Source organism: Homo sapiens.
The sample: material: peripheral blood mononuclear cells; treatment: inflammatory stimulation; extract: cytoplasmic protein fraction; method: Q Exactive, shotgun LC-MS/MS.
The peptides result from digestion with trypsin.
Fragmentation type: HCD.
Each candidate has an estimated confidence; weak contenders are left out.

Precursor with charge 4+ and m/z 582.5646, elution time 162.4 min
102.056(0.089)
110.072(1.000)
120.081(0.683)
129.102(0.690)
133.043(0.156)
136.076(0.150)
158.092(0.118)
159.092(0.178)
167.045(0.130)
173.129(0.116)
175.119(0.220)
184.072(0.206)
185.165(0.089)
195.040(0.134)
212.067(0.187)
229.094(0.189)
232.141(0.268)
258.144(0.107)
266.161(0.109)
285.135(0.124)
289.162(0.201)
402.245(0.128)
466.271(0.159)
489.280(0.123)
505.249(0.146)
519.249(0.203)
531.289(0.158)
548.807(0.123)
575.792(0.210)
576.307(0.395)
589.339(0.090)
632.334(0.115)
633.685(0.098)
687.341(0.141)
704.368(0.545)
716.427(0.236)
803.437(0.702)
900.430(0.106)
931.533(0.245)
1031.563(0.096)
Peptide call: NNSLWDRLIFHKVQSSLGGR 0.99
Elemental formula: C103H163N33O29; Calculated mass: 2326.2294 Da; Precursor error: -0.1 ppm; Explained intensity: 65%; Cleavages seen: 11 of 19; From protein: Long-chain-fatty-acid--CoA ligase 1 (ACSL1, P33121); Organism: Homo sapiens; Stretches of unproven order: S3-L4, W5-H11
Labelled peaks:
175.119  y1+
232.141  y2+
289.162  y3+
402.245  y4+
489.280  y5+
576.307  y6+
704.368  y7+
803.437  y8+
931.533  y9+
466.271  y9++
633.685  y16+++
229.094  b2+
158.092  y1-NH3+
687.341  y7-NH3+
212.067  b2-NH3+
258.144  internal SLG
266.161  internal HK
285.135  internal FH
110.072  H immonium
120.081  F immonium
159.092  W immonium